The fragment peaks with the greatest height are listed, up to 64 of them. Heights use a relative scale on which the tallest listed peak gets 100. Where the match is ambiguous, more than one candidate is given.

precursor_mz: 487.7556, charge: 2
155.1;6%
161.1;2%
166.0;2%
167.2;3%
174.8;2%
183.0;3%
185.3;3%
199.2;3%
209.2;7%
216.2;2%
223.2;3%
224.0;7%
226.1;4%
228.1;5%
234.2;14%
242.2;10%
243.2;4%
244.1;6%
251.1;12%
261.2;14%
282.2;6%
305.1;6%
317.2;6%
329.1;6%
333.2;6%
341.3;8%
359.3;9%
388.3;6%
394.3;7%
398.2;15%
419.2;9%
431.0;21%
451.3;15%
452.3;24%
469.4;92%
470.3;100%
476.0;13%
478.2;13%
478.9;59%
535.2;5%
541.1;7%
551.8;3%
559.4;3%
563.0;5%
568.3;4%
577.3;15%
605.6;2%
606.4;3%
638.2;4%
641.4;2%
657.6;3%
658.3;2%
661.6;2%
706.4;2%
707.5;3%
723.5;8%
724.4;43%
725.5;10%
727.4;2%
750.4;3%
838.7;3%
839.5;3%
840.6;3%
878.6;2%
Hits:
1. IHFHGNNK[+8.0142] (0.99)
Modified residues: a heavy SILAC label on K8 | Elemental formula: C37[13C]6H63N13[15N]2O11 | Calculated mass: 973.4973 Da | Cleavages seen: 5 of 7 | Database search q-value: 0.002
Ion assignments: y1 = 155.1 | a2 = 223.2 | b2 = 251.1 | b3 = 398.2 | precursor-18^2+ = 478.9 | b4 = 535.2 | y5 = 577.3 | b6 = 706.4 | y6 = 724.4 | y6 isotope = 725.5

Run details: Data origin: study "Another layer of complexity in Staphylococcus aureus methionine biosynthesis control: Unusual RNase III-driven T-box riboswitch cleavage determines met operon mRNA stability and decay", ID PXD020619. In terms of species, the sample is from Staphylococcus aureus subsp. aureus str. Newman. Experimental condition: strain: Newman; material: cells; medium: chemically defined medium without methionine; treatment: methionine addition after methionine deprivation; dose: 10 mM methionine. Protein digestion was performed with trypsin. The fragment scans are low resolution (about ±0.5 m/z).